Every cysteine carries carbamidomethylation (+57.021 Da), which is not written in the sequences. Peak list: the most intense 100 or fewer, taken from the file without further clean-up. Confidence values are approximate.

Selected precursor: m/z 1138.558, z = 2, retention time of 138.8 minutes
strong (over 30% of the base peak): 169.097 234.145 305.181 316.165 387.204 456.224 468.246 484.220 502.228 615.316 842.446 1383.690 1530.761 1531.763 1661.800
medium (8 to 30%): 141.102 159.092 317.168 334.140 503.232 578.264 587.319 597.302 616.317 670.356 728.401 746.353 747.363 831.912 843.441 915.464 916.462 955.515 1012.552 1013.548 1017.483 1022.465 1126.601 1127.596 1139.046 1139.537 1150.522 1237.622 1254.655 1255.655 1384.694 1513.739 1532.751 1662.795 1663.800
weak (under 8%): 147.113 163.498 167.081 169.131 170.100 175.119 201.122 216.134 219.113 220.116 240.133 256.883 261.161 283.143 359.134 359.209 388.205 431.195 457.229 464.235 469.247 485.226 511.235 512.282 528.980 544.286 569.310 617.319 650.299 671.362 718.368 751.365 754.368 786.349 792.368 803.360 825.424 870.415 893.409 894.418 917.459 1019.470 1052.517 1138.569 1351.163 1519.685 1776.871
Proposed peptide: PAFADLMFEQNGLNLFYASK, 99%
Matched intensity: 75%
Cleavages seen: 18 of 19
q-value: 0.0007
From protein: Major outer membrane protein (Bd0427, Q6MQN4)
Protein positions: 105-124
Organism: Bdellovibrio bacteriovorus
Order not shown by the fragments: P1-A2
Ion assignments: 141.102 [a2], 147.113 [y1], 169.097 [b2], 170.100 [b2 13C], 216.134 [y2-H2O], 219.113 [internal AF], 234.145 [y2], 261.161 [internal LF], 305.181 [y3], 316.165 [b3], 317.168 [b3 13C], 334.140 [internal FAD], 359.209 [a4], 387.204 [b4], 388.205 [b4 13C], 431.195 [internal ADLM], 468.246 [y4], 469.247 [y4 13C], 484.220 [b5-H2O], 485.226 [b5-H2O 13C], 502.228 [b5], 503.232 [b5 13C], 587.319 [a6], 597.302 [b6-H2O], 615.316 [b6], 616.317 [b6 13C], 617.319 [b6 13C2], 728.401 [y6], 746.353 [b7], 747.363 [b7 13C], 825.424 [y7-NH3], 842.446 [y7], 955.515 [y8], 1012.552 [y9], 1013.548 [y9 13C], 1022.465 [b9], 1126.601 [y10], 1127.596 [y10 13C], 1150.522 [b10], 1237.622 [y11-NH3], 1254.655 [y11], 1255.655 [y11 13C], 1383.690 [y12], 1384.694 [y12 13C], 1513.739 [y13-NH3], 1530.761 [y13], 1531.763 [y13 13C], 1661.800 [b15], 1662.795 [b15 13C], 1663.800 [b15 13C2]

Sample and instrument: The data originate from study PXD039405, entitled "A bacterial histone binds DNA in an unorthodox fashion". Peptides were generated by digestion with trypsin. Method used for fragmentation: HCD.